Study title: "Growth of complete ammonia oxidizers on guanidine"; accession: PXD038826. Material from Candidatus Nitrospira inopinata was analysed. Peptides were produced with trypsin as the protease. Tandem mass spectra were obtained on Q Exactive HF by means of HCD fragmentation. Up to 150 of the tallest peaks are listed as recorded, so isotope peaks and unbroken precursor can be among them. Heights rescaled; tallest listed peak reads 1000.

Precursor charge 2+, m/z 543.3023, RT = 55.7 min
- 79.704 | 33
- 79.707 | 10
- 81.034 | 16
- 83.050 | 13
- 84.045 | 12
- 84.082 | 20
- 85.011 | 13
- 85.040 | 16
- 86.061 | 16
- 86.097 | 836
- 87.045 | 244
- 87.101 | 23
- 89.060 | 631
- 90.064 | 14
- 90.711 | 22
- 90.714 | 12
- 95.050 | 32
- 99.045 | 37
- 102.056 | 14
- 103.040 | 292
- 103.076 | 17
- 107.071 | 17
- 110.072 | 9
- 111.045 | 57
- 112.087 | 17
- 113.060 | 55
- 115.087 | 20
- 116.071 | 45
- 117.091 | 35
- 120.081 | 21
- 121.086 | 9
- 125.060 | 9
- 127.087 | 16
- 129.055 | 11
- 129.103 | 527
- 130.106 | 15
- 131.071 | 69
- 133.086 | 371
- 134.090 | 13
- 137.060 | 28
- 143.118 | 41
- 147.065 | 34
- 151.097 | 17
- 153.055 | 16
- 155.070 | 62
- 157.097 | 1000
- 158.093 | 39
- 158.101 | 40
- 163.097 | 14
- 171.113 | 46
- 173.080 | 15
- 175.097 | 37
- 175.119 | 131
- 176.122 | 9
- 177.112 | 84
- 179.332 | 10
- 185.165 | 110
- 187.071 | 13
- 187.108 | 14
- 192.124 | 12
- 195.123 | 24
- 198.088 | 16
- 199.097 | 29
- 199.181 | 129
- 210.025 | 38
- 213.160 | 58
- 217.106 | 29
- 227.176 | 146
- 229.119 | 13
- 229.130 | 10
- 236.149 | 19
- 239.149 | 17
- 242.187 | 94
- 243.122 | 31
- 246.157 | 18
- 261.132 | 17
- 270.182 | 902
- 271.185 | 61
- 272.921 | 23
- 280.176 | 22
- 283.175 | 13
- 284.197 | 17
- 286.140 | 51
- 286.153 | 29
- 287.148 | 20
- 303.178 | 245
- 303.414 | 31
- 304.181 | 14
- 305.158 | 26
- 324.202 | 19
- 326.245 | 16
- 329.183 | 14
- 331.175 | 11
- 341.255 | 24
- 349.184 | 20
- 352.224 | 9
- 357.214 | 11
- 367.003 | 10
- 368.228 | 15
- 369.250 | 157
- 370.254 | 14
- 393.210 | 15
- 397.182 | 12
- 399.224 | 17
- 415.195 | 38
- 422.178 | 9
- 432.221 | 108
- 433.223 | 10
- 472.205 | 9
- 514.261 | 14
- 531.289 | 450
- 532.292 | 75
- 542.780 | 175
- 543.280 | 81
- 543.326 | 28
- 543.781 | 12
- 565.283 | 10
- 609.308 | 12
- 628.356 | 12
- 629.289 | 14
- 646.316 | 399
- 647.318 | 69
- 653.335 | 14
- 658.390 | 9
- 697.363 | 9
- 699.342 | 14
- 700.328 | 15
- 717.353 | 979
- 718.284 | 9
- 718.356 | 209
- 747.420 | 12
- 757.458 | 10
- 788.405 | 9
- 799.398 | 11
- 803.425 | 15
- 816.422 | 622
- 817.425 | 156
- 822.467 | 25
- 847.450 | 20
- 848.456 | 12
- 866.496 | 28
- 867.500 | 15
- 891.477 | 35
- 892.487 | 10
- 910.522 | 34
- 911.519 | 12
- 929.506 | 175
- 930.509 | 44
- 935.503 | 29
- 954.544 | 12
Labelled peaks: 175.119 (y1 +R), 246.157 (y2 +A), 303.178 (y3 +G), 432.221 (y4 +E), 531.289 (y5 +V), 646.316 (y6 +D), 717.353 (y7 +A), 816.422 (y8 +V), 929.506 (y9 +L), 157.097 (b1 +[Carbamyl]-L), 270.182 (b2 +L), 369.250 (b3 +V), 158.093 (y1-NH3), 229.130 (y2-NH3), 286.153 (y3-NH3), 415.195 (y4-NH3), 514.261 (y5-NH3), 629.289 (y6-NH3), 699.342 (y7-H2O), 700.328 (y7-NH3), 799.398 (y8-NH3), 129.103 (a1), 242.187 (a2), 341.255 (a3), 143.118 (VA-CO internal), 171.113 (VA internal), 185.165 (LV-CO internal), 187.071 (AD internal), 213.160 (LV internal), 229.119 (VE internal), 284.197 (LVA internal), 286.140 (VAD internal), 399.224 (LVAD internal), 84.045 (immonium E-H2O), 86.097 (immonium L/I), 102.056 (immonium E), 112.087 (immonium R-NH3), 87.101 (immonium L/I 13C), 130.106 (a1 13C), 158.101 (b1 13C), 176.122 (y1 13C), 271.185 (b2 13C), 304.181 (y3 13C), 370.254 (b3 13C), 433.223 (y4 13C), 532.292 (y5 13C), 647.318 (y6 13C), 718.356 (y7 13C), 817.425 (y8 13C), 930.509 (y9 13C)
Putative peptide: [Carbamyl]-LLVADVEGAR, 90%
Modifications: carbamylation on the N-terminus
Calculated monoisotopic mass: 1084.5877 Da
Precursor error: +2.2 ppm
Matched intensity: 67%
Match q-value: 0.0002
From protein: ACT domain-containing protein (NITINOP_2055, A0A0S4KRD6)
Taxon: Candidatus Nitrospira
Observed mass: 1084.590 Da